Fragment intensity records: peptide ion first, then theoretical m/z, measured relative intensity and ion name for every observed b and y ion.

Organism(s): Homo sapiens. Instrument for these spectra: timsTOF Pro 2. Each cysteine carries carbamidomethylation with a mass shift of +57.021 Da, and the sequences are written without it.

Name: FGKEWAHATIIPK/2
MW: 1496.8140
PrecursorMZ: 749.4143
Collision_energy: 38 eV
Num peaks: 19
205.097 108 b2
244.166 607 y2
333.192 108 b3
357.250 470 y3
462.235 999 b4
470.334 323 y4
571.381 98 y5
642.419 519 y6
648.314 548 b5
719.351 274 b6
779.477 313 y7
850.515 235 y8
856.410 206 b7
927.447 519 b8
1028.495 392 b9
1036.594 480 y9
1141.579 500 b10
1165.636 108 y10
1254.663 558 b11

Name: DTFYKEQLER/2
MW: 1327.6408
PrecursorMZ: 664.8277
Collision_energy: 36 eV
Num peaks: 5
545.304 721 y4
674.347 666 y5
802.442 860 y6
965.505 999 y7
1112.573 611 y8

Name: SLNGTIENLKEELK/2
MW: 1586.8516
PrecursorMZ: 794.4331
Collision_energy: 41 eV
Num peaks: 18
260.197 414 y2
315.166 357 b3
372.188 185 b4
389.239 999 y3
473.235 542 b5
518.282 628 y4
646.377 928 y5
715.362 599 b7
759.461 143 y6
873.504 585 y7
942.489 685 b9
1002.547 913 y8
1115.631 143 y9
1199.627 143 b11
1216.678 314 y10
1273.700 628 y11
1328.669 200 b12
1387.743 157 y12

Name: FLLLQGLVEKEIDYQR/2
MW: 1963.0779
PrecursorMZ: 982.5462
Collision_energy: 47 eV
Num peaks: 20
261.160 428 b2
303.178 219 y2
374.244 523 b3
466.241 371 y3
487.328 790 b4
581.268 447 y4
615.386 228 b5
672.408 999 b6
694.352 514 y5
785.492 105 b7
823.394 523 y6
951.489 485 y7
1080.532 257 y8
1179.600 105 y9
1270.741 95 b11
1292.684 114 y10
1349.706 95 y11
1477.765 95 y12
1498.852 95 b13
1590.849 276 y13

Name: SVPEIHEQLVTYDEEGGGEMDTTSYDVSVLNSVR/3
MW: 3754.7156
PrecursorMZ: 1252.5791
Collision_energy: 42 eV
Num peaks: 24
361.219 250 y3
475.262 999 y4
588.346 416 y5
687.415 749 y6
774.447 119 y7
843.904 131 y15^2+
993.957 880 y19^2+
1035.469 119 b19^2+
1100.989 440 b20^2+
1151.605 428 y10
1158.502 369 b21^2+
1180.513 309 y22^2+
1209.026 238 b22^2+
1238.638 606 y11
1259.550 285 b23^2+
1312.569 738 y24^2+
1339.685 452 y12
1362.103 119 y25^2+
1384.598 416 b25^2+
1491.645 761 b27^2+
1535.161 119 b28^2+
1555.760 131 y14
1584.696 369 b29^2+
1686.800 321 y15

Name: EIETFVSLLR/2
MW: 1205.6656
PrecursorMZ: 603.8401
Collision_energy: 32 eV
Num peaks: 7
401.287 244 y3
488.319 695 y4
587.388 999 y5
620.293 682 b5
734.456 487 y6
835.504 317 y7
964.546 512 y8

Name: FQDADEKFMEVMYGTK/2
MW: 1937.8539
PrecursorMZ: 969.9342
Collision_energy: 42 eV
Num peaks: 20
248.160 624 y2
276.134 261 b2
391.161 420 b3
462.198 114 b4
468.245 715 y4
577.225 272 b5
599.286 613 y5
698.354 307 y6
706.268 999 b6
827.397 295 y7
834.363 148 b7
958.437 556 y8
981.431 681 b8
1105.506 568 y9
1233.601 125 y10
1241.514 261 b10
1362.643 693 y11
1471.623 272 b12
1548.707 250 y13
1634.687 170 b13

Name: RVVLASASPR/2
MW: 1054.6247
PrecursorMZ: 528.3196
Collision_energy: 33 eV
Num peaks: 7
430.241 567 y4
626.398 554 b6
701.394 621 y7
784.468 635 b8
800.462 135 y8
881.520 270 b9
899.531 999 y9

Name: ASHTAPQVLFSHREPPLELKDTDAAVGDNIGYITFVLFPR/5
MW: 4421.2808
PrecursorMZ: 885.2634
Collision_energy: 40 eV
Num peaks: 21
296.135 398 b3
397.183 169 b4
419.240 493 y3
453.246 283 b9^2+
468.220 419 b5
532.324 466 y4
631.393 385 y5
778.461 655 y6
792.400 580 b8
879.509 999 y7
927.001 67 y17^2+
934.992 189 b17^2+
992.593 182 y8
999.513 74 b18^2+
1035.039 277 y19^2+
1139.584 310 b11
1155.656 324 y9
1212.678 142 y10
1285.654 74 b23^2+
1321.172 574 b24^2+
1605.812 310 b30^2+

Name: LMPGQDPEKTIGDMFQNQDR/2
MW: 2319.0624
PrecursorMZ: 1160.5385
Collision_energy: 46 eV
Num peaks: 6
642.292 479 b6
660.306 270 y5
1097.530 208 b10
1210.614 728 b11
1324.595 999 y11
1382.662 208 b13

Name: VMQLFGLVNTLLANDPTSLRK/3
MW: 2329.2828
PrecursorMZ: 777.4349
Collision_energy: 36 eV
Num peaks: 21
351.219 774 y6^2+
359.175 754 b3
408.732 108 y7^2+
465.754 294 y8^2+
472.259 255 b4
503.330 98 y4
557.814 137 y10^2+
619.327 108 b5
664.880 999 y12^2+
701.430 118 y6
771.436 441 y14^2+
856.489 881 y16^2+
930.023 235 y17^2+
930.500 460 y8
986.565 274 y18^2+
1001.537 548 y9
1050.594 196 y19^2+
1114.621 127 y10
1116.115 118 y20^2+
1227.706 441 y11
1442.796 98 y13

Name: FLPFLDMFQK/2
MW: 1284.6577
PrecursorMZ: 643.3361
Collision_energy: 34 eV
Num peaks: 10
275.171 567 y2
358.213 472 b3
422.240 864 y3
505.281 932 b4
553.280 324 y4
668.307 297 y5
733.392 459 b6
781.391 405 y6
928.460 607 y7
1025.512 999 y8

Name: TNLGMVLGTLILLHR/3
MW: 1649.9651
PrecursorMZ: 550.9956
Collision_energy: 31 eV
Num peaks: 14
312.178 434 y2
386.203 228 b4
425.262 109 y3
518.337 532 y9^2+
538.346 999 y4
633.392 337 y11^2+
651.430 760 y5
764.514 391 y6
786.418 130 b8
865.562 261 y7
922.583 673 y8
1035.667 228 y9
1134.736 521 y10
1265.776 337 y11

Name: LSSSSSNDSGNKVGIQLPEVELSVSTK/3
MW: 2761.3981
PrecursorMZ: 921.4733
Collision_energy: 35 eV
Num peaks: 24
261.150 418 y5^2+
434.261 326 y4
521.293 520 y5
544.795 550 y10^2+
582.760 999 b12^2+
601.337 408 y11^2+
634.377 285 y6
660.805 133 b14^2+
665.367 469 y12^2+
763.420 112 y7
781.376 326 b16^2+
799.954 428 y15^2+
837.918 693 b17^2+
862.488 510 y8
864.001 469 y16^2+
950.966 255 b19^2+
1088.583 489 y10
1107.584 245 y21^2+
1151.100 764 y22^2+
1201.667 102 y11
1263.581 265 b13
1325.164 662 y26^2+
1329.726 224 y12
1499.832 510 y14